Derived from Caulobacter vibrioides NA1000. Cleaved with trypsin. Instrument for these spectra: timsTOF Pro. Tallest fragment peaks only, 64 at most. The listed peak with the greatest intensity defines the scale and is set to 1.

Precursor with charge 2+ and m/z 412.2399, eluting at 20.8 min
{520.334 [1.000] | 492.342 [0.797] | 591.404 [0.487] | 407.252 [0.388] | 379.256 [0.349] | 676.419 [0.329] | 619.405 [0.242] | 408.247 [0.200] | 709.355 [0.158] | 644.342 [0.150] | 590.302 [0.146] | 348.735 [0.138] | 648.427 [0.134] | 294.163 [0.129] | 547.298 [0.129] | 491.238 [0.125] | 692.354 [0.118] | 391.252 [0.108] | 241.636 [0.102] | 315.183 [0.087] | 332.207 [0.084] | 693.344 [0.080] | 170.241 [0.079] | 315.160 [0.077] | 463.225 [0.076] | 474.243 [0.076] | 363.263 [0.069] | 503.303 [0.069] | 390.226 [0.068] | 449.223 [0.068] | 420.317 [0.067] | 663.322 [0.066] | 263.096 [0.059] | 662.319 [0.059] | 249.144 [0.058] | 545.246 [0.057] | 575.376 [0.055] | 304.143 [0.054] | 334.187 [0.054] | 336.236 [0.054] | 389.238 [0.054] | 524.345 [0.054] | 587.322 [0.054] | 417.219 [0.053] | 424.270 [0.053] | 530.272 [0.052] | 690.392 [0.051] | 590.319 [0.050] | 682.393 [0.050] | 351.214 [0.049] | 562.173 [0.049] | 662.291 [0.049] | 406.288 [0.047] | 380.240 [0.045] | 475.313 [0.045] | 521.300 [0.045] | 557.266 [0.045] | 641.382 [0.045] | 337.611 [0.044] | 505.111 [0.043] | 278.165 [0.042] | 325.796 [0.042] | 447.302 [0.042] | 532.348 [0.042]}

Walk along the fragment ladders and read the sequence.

The precursor's neutral mass is 822.465 Da, given m/z 412.2399 and charge 2+.

From the N-terminus, the b series, with one proton (1.007) as its origin:
b2 294.163: +293.156 = a gap that could be H + R
b3 407.252: +113.089 = L/I
b4 520.334: +113.082 = L/I
b5 619.405: +99.071 = V
b6 676.419: +57.014 = G
Step from the final b ion to the whole peptide (MH+ - H2O): 129.04 = E

That gives {293.156}LLVGE; these steps do not settle the rest. L is written for L/I.

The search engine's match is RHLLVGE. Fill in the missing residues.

The gap of 293.156 is RH, calculated 293.160.
The peptide's calculated mass is 822.471 Da.

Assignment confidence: 0.98
Annotated peaks: b2 = 294.16, y3 = 304.14, y6(2+) = 334.19, a3 = 379.26, b3-H2O = 389.24, b3-NH3 = 390.23, b3 = 407.25, b4-NH3 = 503.30, b4 = 520.33, a5 = 591.40, b5 = 619.41, a6 = 648.43, b6 = 676.42